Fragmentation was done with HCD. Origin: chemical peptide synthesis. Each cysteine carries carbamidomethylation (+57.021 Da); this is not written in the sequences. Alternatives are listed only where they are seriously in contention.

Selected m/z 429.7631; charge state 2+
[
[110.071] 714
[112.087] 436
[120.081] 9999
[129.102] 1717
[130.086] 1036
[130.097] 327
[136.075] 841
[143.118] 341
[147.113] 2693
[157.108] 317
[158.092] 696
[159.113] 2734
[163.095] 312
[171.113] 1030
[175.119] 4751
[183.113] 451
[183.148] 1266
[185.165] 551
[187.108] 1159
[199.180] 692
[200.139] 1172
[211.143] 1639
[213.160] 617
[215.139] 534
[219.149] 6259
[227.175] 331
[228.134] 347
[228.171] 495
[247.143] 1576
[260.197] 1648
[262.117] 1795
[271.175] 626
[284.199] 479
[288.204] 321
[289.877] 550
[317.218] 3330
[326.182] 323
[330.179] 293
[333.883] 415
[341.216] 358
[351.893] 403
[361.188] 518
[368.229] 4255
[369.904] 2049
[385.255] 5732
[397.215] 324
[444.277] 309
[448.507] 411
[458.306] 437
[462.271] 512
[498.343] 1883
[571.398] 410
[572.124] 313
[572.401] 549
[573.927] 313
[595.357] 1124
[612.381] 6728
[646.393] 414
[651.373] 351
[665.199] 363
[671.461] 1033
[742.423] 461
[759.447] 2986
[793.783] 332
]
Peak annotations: 120.08 [imm F], 612.38 [y(5)], 219.15 [a(2)], 385.26 [y(3)], 175.12 [y(1)], 368.23 [y(3)-NH3], 759.45 [y(6)], 498.34 [y(4)], 262.12 [internal FN], 211.14 [internal IP], 247.14 [b(2)], 183.15 [internal IP-CO], 200.14 [internal NI-CO], 595.36 [y(5)-NH3], 158.09 [y(1)-NH3], 271.18 [y(2)-NH3], 361.19 [b(3)], 742.42 [y(6)-NH3], 112.09 [imm R-NH3], 228.13 [internal NI], 288.20 [y(2)], 157.11 [y(1)-H2O]
Possible sequences:
1. VFNIPIR - confident
Mods: none; Calculated monoisotopic mass: 857.5123 Da; Error: -0.8 ppm; Explained intensity: 63%; Measured neutral mass: 857.512 Da; Order not fixed by the main ion series: none